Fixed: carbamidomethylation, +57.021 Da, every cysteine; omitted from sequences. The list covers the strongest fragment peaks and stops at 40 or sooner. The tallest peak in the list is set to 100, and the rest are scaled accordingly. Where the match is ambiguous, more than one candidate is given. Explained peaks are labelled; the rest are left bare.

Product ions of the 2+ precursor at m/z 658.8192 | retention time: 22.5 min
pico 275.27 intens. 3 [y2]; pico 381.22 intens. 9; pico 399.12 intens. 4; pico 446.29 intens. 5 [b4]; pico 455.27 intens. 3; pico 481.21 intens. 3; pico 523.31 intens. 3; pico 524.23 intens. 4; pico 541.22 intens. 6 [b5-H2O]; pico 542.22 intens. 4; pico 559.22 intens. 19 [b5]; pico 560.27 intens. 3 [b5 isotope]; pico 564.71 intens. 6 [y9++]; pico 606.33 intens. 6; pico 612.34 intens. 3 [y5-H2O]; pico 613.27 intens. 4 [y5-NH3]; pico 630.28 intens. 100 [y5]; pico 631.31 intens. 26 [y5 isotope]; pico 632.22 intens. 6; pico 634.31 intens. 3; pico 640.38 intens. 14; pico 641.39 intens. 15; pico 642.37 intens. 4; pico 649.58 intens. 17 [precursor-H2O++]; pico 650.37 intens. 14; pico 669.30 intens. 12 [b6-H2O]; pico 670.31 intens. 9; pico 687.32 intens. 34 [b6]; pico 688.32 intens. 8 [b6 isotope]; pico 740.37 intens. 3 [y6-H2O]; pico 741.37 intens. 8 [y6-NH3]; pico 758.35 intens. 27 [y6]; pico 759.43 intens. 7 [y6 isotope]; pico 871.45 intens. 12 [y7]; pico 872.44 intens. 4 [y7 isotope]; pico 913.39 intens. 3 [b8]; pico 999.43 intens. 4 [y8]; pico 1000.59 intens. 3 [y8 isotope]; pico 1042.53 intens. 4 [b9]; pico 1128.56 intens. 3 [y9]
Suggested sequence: TSEQLQPEEQK
P(correct): 99%
PTMs: none; Elemental formula: C54H89N15O23; Measured neutral mass: 1315.624 Da

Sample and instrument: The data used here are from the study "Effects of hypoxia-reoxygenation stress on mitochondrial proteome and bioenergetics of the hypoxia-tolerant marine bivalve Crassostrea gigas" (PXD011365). Material from Magallana gigas was analysed. Sample details: material: gill mitochondria; extract: phosphoprotein-enriched mitochondrial proteins. Peptides were generated by digestion with trypsin. Fragmentation technique: CID. Expect fragment mass errors of up to 0.5 m/z.